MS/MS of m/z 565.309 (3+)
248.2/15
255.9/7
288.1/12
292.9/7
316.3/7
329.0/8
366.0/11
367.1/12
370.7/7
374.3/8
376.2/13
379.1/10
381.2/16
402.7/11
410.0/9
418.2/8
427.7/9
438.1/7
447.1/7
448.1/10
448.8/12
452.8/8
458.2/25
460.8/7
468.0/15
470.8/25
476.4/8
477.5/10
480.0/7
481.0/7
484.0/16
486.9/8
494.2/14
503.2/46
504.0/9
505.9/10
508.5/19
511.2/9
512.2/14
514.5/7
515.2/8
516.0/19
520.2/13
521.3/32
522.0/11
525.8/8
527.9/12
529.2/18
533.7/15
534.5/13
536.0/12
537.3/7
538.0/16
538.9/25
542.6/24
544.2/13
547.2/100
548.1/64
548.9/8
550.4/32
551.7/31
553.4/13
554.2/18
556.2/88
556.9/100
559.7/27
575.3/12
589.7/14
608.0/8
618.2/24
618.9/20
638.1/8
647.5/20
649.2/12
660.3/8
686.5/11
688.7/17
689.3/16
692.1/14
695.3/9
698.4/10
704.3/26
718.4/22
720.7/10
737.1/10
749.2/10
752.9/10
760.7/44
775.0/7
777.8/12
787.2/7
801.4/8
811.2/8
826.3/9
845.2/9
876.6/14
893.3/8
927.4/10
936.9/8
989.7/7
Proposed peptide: (+229.16)-DLLFTDAAC(+57.02)GLLR
Certainty: 0.90
Modifications: a TMT 6/10/11-plex tag on the N-terminus and carbamidomethylation on C9; Intensity explained: 16%; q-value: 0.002
Peak identities: b7 2+ at 503.2 | b12 2+ at 760.7 | b8 2+ at 538.9 | y4 or b2 at 458.2 | b4 at 718.4 | y11 2+ or b9 2+ at 618.9 | b10 2+ at 647.5 | y6 at 689.3 | b6 2+ at 468.0 | y2 at 288.1 | b5-H2O at 801.4 | y8 2+ at 438.1

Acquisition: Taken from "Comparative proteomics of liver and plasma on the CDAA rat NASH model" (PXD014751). Taxonomy: Rattus norvegicus. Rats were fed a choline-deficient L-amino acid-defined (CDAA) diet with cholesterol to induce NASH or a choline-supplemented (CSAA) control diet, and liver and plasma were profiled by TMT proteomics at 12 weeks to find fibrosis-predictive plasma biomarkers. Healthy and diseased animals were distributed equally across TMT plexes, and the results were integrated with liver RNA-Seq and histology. Conditions of this sample: strain: Han Wistar (RjHan:WI); time: 12 weeks on diet; diet: CDAA and CSAA animals mixed in one TMT plex. Protease used: trypsin. For these measurements the instrument was Orbitrap Fusion Lumos and fragmentation was done by CID. Low-resolution MS/MS; allow 0.5 m/z on fragment masses.